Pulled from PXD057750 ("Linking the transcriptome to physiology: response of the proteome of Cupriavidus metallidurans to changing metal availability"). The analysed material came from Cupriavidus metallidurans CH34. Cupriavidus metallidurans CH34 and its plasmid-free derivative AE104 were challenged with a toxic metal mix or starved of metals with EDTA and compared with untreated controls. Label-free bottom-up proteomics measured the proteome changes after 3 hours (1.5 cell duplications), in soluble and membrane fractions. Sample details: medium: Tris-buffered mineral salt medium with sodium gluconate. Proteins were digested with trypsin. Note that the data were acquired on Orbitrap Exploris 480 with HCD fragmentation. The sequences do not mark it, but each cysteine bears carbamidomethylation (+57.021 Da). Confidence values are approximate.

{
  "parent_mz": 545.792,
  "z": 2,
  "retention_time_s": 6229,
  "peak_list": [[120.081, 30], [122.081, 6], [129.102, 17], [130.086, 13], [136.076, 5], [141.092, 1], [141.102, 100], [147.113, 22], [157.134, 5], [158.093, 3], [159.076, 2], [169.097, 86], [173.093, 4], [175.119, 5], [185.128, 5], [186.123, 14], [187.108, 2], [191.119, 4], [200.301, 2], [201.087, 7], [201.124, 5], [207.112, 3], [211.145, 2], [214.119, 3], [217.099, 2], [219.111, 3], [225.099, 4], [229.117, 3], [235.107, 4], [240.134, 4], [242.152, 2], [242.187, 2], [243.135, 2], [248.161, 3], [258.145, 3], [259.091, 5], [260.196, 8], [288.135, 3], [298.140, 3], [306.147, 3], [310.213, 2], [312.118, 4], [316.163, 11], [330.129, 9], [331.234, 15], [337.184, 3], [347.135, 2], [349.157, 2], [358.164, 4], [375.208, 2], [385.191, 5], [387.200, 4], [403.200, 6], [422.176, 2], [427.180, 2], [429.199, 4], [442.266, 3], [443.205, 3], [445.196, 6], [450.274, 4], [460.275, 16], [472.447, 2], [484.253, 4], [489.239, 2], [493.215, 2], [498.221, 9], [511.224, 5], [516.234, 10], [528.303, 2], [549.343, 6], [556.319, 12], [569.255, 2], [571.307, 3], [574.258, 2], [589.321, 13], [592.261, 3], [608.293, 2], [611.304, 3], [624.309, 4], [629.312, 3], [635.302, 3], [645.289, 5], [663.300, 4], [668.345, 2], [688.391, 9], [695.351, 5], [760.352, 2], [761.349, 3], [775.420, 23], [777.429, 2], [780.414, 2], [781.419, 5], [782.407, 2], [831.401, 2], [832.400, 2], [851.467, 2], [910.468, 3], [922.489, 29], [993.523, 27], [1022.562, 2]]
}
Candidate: PAFSVEEALK (99%)
Mods: none
Calculated monoisotopic mass: 1089.5706 Da
Explained intensity: 73%
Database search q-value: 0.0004
Organism: Cupriavidus metallidurans
Observed mass: 1089.569 Da
Specificity: one end was not made by the enzyme
Residues whose order the peaks leave open: none
Fragment annotation: 120.081 immonium F | 129.102 y1-H2O | 130.086 y1-NH3 | 141.102 a2 | 147.113 y1 | 157.134 internal-AL-CO | 169.097 b2 | 173.093 internal-EA-CO | 185.128 internal-AL | 187.108 internal-SV | 191.119 internal-AF-CO | 201.087 internal-EA | 201.124 internal-VE-CO | 207.112 internal-FS-CO | 217.099 internal-FS-H2O | 219.111 internal-AF | 229.117 internal-VE | 235.107 internal-FS | 242.187 y2-H2O | 259.091 internal-EE | 260.196 y2 | 288.135 internal-AFS-H2O | 306.147 internal-AFS | 312.118 internal-EEA-H2O | 316.163 b3 | 330.129 internal-EEA | 331.234 y3 | 358.164 internal-VEE | 385.191 b4-H2O | 403.200 b4 | 429.199 internal-VEEA | 442.266 y4-H2O | 445.196 internal-SVEE | 460.275 y4 | 484.253 b5-H2O | 571.307 y5-H2O | 589.321 y5 | 688.391 y6 | 760.352 b7 | 775.420 y7 | 831.401 b8 | 922.489 y8 | 993.523 y9